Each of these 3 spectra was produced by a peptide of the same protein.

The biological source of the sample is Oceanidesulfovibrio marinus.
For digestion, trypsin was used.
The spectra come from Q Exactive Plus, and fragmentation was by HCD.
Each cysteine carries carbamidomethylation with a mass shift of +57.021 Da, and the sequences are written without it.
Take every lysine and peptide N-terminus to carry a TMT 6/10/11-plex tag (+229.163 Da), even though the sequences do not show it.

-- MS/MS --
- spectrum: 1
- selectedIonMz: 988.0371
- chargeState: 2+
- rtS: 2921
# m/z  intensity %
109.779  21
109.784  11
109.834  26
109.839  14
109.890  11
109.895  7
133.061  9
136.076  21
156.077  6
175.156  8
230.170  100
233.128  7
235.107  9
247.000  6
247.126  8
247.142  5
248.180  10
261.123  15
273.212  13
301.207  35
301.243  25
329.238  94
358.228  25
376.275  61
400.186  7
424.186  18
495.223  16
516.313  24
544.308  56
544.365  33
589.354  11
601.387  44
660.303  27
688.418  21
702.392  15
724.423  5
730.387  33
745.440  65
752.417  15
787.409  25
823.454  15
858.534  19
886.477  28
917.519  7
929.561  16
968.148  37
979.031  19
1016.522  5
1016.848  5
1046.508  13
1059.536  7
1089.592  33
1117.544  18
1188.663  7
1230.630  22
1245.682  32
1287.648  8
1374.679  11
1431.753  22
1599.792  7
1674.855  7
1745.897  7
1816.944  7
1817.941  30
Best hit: AGWWGVCALGSGPAK - 0.99
Assignments:
ion	m/z
whole tag	230.170
y6	745.440
y1	376.275
b3	544.308
y4	601.387
b1	301.207
b4	730.387
y9	1089.592
y3	544.365
y11	1245.682
b6	886.477
b2	358.228
b5	787.409
a3	516.313
y12	1431.753
b9	1230.630
y5	688.418
p-H2O++	979.031
b8	1117.544
y8	929.561
a4	702.392
a1	273.212
b7	1046.508
b11	1374.679
b10	1287.648
y14	1674.855
y10	1188.663
b14	1599.792

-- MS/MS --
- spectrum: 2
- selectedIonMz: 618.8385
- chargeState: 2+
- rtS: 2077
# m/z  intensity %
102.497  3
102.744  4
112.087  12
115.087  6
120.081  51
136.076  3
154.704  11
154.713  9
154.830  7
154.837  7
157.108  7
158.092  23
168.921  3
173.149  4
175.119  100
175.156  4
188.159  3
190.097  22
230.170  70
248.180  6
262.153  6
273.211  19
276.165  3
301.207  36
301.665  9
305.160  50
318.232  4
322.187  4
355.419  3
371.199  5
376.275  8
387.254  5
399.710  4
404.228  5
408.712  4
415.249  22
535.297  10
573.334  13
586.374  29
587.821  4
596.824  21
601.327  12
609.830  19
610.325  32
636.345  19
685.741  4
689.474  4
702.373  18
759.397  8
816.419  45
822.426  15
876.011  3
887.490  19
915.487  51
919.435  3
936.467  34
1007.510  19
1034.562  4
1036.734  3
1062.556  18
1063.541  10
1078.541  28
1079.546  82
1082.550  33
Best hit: ANWTGGVFR - 0.99
Assignments:
ion	m/z
y1	175.119
whole tag	230.170
b7	915.487
F immonium	120.081
y2-NH3	305.160
b6	816.419
b1	301.207
y8	936.467
p-NH3++	610.325
y1-NH3	158.092
b2	415.249
a7	887.490
p-H2O++	609.830
y6	636.345
a1	273.211
b4	702.373
b8	1062.556
y7	822.426
a3	573.334
b3	601.327
R-NH3 immonium	112.087
y5	535.297
b5	759.397
y1-H2O	157.108
a2	387.254
y3-NH3	404.228
a8	1034.562
y2	322.187
y8-NH3	919.435

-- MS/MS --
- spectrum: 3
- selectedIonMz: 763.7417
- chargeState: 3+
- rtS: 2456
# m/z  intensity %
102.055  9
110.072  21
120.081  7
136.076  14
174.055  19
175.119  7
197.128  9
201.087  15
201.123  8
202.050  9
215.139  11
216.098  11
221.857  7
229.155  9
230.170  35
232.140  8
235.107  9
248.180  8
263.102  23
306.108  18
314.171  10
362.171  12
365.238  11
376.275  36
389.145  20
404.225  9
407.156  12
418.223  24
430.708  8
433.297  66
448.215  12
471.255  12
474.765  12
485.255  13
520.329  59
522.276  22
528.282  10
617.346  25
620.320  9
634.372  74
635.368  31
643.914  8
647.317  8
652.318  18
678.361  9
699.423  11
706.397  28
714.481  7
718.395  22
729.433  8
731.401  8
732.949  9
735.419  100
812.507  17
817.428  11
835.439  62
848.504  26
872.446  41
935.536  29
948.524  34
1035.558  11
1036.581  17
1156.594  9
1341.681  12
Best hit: EYLAEISW[Dioxidation]TSLTNSGK - 0.90
Assignments:
ion	m/z
y5	735.419
y4	634.372
y2	433.297
b5	835.439
y3	520.329
y1	376.275
whole tag	230.170
b6	948.524
y7	935.536
b4	706.397
y6	848.504
b3-H2O	617.346
b2	522.276
y5-NH3	718.395
SW[Dioxidation]T-H2O internal	389.145
SW[Dioxidation] internal	306.108
y8	1036.581
AE internal	201.087
Y immonium	136.076
SW[Dioxidation]T internal	407.156
y10	1341.681
b5-H2O	817.428
LT internal	215.139
b7	1035.558
TN internal	216.098
LAE internal	314.171
E immonium	102.055
LT-H2O internal	197.128
IS internal	201.123

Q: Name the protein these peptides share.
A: DUF4198 domain-containing protein (DQK91_18590, A0A6P1ZCS2).

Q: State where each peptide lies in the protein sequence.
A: EYLAEISWTSLTNSGK (81-96), ANWTGGVFR (166-174), AGWWGVCALGSGPAK (238-252).

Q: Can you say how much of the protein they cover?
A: 40 of 273 residues; coverage 15%.